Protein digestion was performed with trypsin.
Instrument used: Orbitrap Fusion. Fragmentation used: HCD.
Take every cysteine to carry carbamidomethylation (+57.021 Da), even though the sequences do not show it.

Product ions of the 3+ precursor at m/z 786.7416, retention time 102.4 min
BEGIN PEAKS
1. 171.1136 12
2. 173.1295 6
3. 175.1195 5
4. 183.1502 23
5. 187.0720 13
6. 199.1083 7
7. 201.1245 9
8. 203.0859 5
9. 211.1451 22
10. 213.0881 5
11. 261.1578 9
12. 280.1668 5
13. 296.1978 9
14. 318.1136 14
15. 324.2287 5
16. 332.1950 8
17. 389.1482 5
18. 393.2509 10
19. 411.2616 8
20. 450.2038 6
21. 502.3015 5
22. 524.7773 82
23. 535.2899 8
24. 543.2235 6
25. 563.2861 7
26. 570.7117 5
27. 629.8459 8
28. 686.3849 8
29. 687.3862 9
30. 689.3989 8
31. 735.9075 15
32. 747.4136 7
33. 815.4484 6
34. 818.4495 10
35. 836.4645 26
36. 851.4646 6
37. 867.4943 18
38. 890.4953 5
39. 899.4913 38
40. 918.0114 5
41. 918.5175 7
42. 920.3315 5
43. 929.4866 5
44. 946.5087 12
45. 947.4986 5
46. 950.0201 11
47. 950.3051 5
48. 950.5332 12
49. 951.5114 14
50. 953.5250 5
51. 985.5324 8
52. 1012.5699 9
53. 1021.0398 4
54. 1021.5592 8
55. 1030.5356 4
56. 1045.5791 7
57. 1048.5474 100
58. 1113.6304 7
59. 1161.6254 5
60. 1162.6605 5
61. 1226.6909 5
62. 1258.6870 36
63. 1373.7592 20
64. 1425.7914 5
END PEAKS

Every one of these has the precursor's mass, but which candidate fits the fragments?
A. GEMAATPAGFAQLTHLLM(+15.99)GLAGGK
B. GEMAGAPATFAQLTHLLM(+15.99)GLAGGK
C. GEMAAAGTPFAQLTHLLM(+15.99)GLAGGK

The answer is GEMAATPAGFAQLTHLLM(+15.99)GLAGGK, option A.

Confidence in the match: very strong
Annotation: 187.0720 (b2) | 261.1578 (y3) | 318.1136 (b3) | 332.1950 (y4) | 389.1482 (b4) | 502.3015 (y6) | 543.2235 (b6-H2O) | 815.4484 (y16 2+) | 867.4943 (y18-CH4SO 2+) | 890.4953 (y18-H2O 2+) | 899.4913 (y18 2+) | 918.0114 (y19-CH4SO 2+) | 918.5175 (y19-CH4SO 2+ isotope) | 950.0201 (y19 2+) | 985.5324 (y20 2+) | 1012.5699 (y10) | 1021.0398 (y21 2+) | 1113.6304 (y11) | 1226.6909 (y12) | 1425.7914 (y14)